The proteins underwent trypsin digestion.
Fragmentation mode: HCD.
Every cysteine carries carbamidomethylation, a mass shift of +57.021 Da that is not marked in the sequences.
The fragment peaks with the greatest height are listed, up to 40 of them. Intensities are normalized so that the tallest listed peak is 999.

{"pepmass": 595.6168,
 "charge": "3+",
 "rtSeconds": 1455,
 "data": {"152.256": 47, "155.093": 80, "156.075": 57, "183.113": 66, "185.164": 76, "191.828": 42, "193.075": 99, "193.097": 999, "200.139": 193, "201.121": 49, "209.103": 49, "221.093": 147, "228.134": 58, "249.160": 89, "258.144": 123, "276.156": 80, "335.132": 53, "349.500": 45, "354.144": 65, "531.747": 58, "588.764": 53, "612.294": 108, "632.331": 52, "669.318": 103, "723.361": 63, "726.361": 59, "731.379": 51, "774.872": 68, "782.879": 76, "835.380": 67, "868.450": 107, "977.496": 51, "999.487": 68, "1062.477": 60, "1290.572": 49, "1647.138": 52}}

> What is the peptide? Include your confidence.
GYNLNSHMHVENIEK
P(correct): 0.99

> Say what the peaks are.
193.097: a2; 200.139: internal NL-CO; 221.093: b2; 228.134: internal NL; 258.144: y2-H2O; 276.156: y2; 335.132: b3; 612.294: y10^2; 632.331: y5; 669.318: y11^2; 731.379: y6; 782.879: y13^2; 868.450: y7; 999.487: y8

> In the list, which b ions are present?
b2 and b3.

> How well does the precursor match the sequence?
The expected m/z is 595.6177, making the error -1.5 ppm.